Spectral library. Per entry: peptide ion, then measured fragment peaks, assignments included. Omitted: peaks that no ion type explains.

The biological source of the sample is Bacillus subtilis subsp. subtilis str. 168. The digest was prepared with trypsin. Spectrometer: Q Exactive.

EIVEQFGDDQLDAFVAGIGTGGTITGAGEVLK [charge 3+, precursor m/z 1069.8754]
120.081 999 F immonium
129.102 117 y1-H2O
130.086 67 y1-NH3
143.118 82 internal VA-CO
147.113 225 y1
171.113 98 internal VA
201.123 284 internal VE-CO
213.160 70 internal IV
215.139 211 a2
228.134 120 internal VAG
229.118 155 internal VE
243.133 287 b2
258.108 99 internal EQ
260.196 114 y2
324.189 135 b3-H2O
342.202 156 b3
357.177 85 internal VEQ
359.263 66 y3
471.243 113 b4
545.330 139 y5
599.304 178 b5
673.386 174 y7
728.359 89 b6-H2O
746.372 145 b6
774.436 285 y8
887.514 131 y9
1045.593 254 y11
1102.611 478 y12
1161.513 67 b10
1203.656 228 y13
1242.656 212 y14-H2O
1260.676 906 y14
1389.621 88 b12
1460.657 173 b13
1501.811 103 y17
ID confidence: 99%

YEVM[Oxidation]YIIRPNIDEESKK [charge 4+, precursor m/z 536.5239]
102.055 80 E immonium
129.102 327 y1-H2O
130.087 65 y1-NH3
136.076 999 Y immonium
147.113 110 y1
212.104 30 internal PN
216.134 98 internal SK
237.135 28 y4-H2O^2
245.079 32 internal DE
247.111 73 internal VM[Oxidation]
265.118 279 a2
275.207 32 y2
293.113 194 b2
362.239 75 y3
368.201 16 internal RPN
392.182 24 b3
410.173 24 internal VM[Oxidation]Y
481.285 37 internal IRPN
491.283 20 y4
521.205 15 b4-H2O
539.214 52 b4
620.326 50 y5
664.866 47 y11^2
702.278 18 b5
721.406 43 y12^2
735.346 39 y6
802.932 69 y13^2
ID confidence: 99%